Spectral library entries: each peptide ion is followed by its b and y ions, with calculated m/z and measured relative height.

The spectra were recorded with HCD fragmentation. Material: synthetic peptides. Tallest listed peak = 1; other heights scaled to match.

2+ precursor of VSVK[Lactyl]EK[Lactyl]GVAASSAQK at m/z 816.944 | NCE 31
147.113;0.09 y1
187.108;0.07 b2
275.171;0.04 y2
286.176;0.01 b3
346.208;0.07 y3
381.211;0.01 y8^2
433.241;0.04 y4
486.292;0.04 b4
509.780;0.02 y10^2
520.273;0.32 y5
591.310;0.11 y6
600.827;0.01 b11^2
615.335;0.01 b5
644.343;0.04 b12^2
662.347;0.18 y7
674.359;0.10 y12^2
761.415;0.06 y8
815.451;0.01 b6
818.437;1.00 y9
872.472;0.03 b7
971.541;0.06 b8
1018.553;0.26 y10
1042.578;0.01 b9
1147.595;0.28 y11
1200.647;0.01 b11
1347.711;0.07 y12
1358.716;0.01 b13
1446.780;0.01 y13

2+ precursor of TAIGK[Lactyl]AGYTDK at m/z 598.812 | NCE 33
147.113;0.09 y1
173.092;0.41 b2
262.140;0.09 y2
272.160;0.02 b5^2
286.176;0.05 b3
343.198;0.02 b4
363.187;0.16 y3
427.716;0.04 y7^2
456.227;0.01 y8^2
512.769;0.06 y9^2
526.251;0.06 y4
583.272;0.26 y5
654.309;0.41 y6
854.425;0.14 y7
911.447;1.00 y8
1024.531;0.33 y9
1095.568;0.04 y10

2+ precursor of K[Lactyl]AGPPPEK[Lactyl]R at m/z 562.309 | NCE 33
175.119;0.13 y1
272.160;0.16 b2
301.169;0.01 y4^2
329.182;0.25 b3
349.695;0.10 y5^2
375.235;0.10 y2
398.222;0.21 y6^2
426.235;0.02 b4
426.732;0.02 y7^2
504.278;0.02 y3
523.287;0.01 b5
601.330;0.19 y4
698.383;0.44 y5
749.383;0.01 b7
795.436;0.33 y6
852.457;1.00 y7
923.495;0.31 y8

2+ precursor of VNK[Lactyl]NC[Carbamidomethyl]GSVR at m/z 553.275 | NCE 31
175.119;1.00 y1
214.119;0.35 b2
274.187;0.11 y2
361.219;0.06 y3
414.235;0.23 b3
466.219;0.01 b8^2
503.740;0.03 y8^2
528.278;0.06 b4
578.271;0.02 y5
745.330;0.02 b6
931.430;0.01 b8
1006.473;0.19 y8

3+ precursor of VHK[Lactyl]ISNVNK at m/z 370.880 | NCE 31
119.071;0.01 b2^2
131.081;0.01 y2^2
147.113;0.28 y1
180.616;0.02 y3^2
219.129;0.10 b3^2
237.135;0.47 b2
237.637;0.01 y4^2
261.156;0.72 y2
275.671;0.02 b4^2
281.153;0.03 y5^2
319.187;0.25 b5^2
360.224;0.38 y3
425.743;0.03 b7^2
437.251;1.00 b3
474.267;0.40 y4
550.335;0.29 b4
561.299;0.59 y5
637.367;0.07 b5
674.383;0.01 y6
751.410;0.11 b6
874.499;0.02 y7

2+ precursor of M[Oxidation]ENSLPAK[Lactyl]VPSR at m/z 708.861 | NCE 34
175.119;0.07 y1
277.085;0.13 b2
359.204;0.14 y3
391.128;0.08 b3
413.743;0.05 y7^2
458.272;0.06 y4
478.160;0.08 b4
658.388;0.02 y5
729.425;0.03 y6
826.478;1.00 y7
939.562;0.09 y8
1026.594;0.11 y9
1140.637;0.07 y10
1269.680;0.02 y11

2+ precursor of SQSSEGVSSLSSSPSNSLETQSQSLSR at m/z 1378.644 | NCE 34
175.119;0.36 y1
216.098;0.27 b2
262.151;0.31 y2
462.267;0.26 y4
677.358;0.37 y6
906.464;0.58 y8
1235.623;0.38 y11
1533.750;1.00 y14
1707.814;0.39 y16
1794.846;0.43 y17

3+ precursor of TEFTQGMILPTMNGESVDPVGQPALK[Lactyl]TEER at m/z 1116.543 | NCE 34
175.119;0.29 y1
231.098;0.13 b2
304.162;0.10 y2
508.275;0.19 y8^2
534.252;0.19 y4
734.368;0.22 y5
795.334;0.08 b7
908.418;0.10 b8
918.489;0.13 y7
1015.542;1.00 y8
1143.600;0.07 y9
1200.622;0.64 y10
1299.690;0.10 y11
1396.743;0.79 y12
1511.770;0.27 y13

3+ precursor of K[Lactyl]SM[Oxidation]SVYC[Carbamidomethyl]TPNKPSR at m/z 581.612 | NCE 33
175.119;0.13 y1
262.151;0.02 y2
288.155;0.20 b2
301.174;0.01 y5^2
349.701;0.25 y6^2
359.204;0.39 y3
392.681;0.01 b6^2
400.225;0.08 y7^2
435.191;0.09 b3
487.299;0.11 y4
522.223;0.04 b4
561.772;0.01 y9^2
601.342;0.11 y5
621.291;0.10 b5
698.394;1.00 y6
784.355;0.04 b6
799.442;0.34 y7

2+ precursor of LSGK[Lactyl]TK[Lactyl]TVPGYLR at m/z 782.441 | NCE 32
175.119;0.13 y1
201.123;0.13 b2
258.145;0.12 b3
288.203;0.10 y2
380.216;0.01 b6^2
451.266;0.01 y3
458.261;0.10 b4
503.290;0.02 y8^2
508.288;0.04 y4
553.814;0.03 y9^2
557.311;0.01 b10^2
559.309;0.06 b5
605.341;1.00 y5
653.872;0.05 y10^2
695.385;0.01 b12^2
704.409;0.22 y6
725.899;0.01 y12^2
759.425;0.04 b6
805.457;0.47 y7
860.472;0.02 b7
959.541;0.02 b8
1005.573;0.30 y8
1106.620;0.49 y9
1276.678;0.01 b11
1306.737;0.01 y10
1363.758;0.05 y11
1450.790;0.03 y12

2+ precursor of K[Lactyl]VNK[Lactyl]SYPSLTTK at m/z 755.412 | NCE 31
147.113;0.28 y1
248.160;0.26 y2
300.192;0.51 b2
349.208;0.33 y3
414.235;0.32 b3
462.292;0.12 y4
605.819;0.03 y10^2
614.351;0.22 b4
631.835;0.03 b10^2
646.377;0.89 y6
809.440;0.38 y7
864.446;0.02 b6
896.472;0.68 y8
1096.589;0.16 y9
1210.631;1.00 y10
1262.663;0.01 b10
1309.700;0.07 y11

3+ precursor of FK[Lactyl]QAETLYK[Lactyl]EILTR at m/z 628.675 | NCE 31
175.119;0.56 y1
276.167;0.49 y2
348.192;0.16 b2
389.251;0.51 y3
416.250;0.08 y6^2
476.250;0.25 b3
497.782;0.29 y7^2
502.335;0.39 y4
547.287;0.35 b4
631.377;1.00 y5
669.369;0.04 y10^2
676.330;0.16 b5
748.388;0.07 b11^2
777.378;0.15 b6
831.493;0.45 y6
855.453;0.03 b13^2
890.462;0.11 b7
994.557;0.78 y7
1053.525;0.03 b8
1107.641;0.06 y8
1208.688;0.04 y9
1253.641;0.03 b9
1337.731;0.02 y10

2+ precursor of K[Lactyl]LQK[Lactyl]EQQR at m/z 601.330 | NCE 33
175.119;0.25 y1
303.178;0.09 y2
314.207;0.23 b2
431.236;0.14 y3
442.266;0.18 b3
560.279;0.25 y4
760.395;0.67 y5
888.453;1.00 y6
1001.537;0.36 y7